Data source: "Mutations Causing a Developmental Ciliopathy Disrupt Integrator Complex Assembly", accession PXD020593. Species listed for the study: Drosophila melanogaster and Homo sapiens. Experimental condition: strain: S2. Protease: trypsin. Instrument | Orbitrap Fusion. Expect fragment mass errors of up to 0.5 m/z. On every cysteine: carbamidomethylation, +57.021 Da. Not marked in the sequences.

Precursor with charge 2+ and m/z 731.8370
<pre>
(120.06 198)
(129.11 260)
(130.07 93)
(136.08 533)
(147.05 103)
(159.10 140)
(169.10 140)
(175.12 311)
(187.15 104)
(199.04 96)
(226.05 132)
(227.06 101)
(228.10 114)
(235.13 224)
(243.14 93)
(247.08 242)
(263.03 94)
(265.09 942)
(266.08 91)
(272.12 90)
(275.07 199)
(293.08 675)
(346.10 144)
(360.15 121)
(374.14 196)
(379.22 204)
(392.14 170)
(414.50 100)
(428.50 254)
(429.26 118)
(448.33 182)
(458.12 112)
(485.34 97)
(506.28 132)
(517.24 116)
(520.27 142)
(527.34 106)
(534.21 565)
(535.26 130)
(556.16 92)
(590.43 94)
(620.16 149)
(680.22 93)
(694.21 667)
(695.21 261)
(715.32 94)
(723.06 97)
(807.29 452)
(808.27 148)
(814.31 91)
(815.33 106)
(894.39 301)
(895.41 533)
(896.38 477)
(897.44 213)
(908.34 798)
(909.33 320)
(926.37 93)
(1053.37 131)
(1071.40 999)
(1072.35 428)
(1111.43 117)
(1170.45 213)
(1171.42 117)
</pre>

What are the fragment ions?
y1 (175.12) | y4 (534.21) | y5 (694.21) | y6 (807.29) | y7 (908.34) | y8 (1071.40) | y9 (1170.45) | b2 (293.08) | b3 (392.14) | y8-H2O (1053.37) | b2-H2O (275.07) | b3-H2O (374.14) | a2 (265.09) | imm(F) (120.06) | imm(Y) (136.08) | y4+i (535.26) | y5+i (695.21) | y6+i (808.27) | y7+i (909.33) | y8+i (1072.35) | y9+i (1171.42)

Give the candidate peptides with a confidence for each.
1. EYVYTLCPFDR [0.99]

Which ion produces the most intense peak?
The signal at m/z 1071.40 is annotated y8: the last 8 residues (YTLCPFDR), charge 1+.